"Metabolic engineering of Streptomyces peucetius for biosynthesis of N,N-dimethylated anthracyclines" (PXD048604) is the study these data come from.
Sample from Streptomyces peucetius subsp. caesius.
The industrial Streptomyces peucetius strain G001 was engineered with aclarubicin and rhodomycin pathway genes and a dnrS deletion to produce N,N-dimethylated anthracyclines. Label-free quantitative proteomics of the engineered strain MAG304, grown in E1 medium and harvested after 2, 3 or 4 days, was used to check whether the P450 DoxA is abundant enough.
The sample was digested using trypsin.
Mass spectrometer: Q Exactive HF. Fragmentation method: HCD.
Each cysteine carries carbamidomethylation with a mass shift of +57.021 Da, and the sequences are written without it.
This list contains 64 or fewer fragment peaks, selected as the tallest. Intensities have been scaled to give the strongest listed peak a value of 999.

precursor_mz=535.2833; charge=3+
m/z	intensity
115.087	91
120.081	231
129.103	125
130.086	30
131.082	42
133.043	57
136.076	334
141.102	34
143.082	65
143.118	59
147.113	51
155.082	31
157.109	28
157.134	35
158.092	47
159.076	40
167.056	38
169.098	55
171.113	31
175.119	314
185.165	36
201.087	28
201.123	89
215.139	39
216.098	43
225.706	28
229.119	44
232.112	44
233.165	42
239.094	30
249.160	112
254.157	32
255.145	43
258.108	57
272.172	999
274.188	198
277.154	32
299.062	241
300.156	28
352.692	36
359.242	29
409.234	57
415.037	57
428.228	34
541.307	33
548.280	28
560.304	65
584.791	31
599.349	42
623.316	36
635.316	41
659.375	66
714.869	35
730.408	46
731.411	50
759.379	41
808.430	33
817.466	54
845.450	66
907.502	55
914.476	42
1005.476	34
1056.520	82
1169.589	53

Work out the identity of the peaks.
mz,ion
175.119,y1
272.172,y2
599.349,y5
759.379,y6
277.154,b2
548.280,b4
635.316,b5
845.450,b7
1005.476,b8
157.109,y1-H2O
158.092,y1-NH3
255.145,y2-NH3
428.228,y7-NH3 2+
249.160,a2
201.123,int. LD-CO
229.119,int. LD
133.043,immonium C(cam)
136.076,immonium Y

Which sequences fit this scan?
YLDRSPLCVLDPR 0.99

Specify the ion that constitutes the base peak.
Peak at m/z 272.172, assigned y2: the last 2 residues (PR), charge 1+.

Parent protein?
3'-5' exonuclease (OGH68_06315, A0ABY6I2B5), residues 124 to 136.

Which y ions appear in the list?
y1, y2, y5 and y6.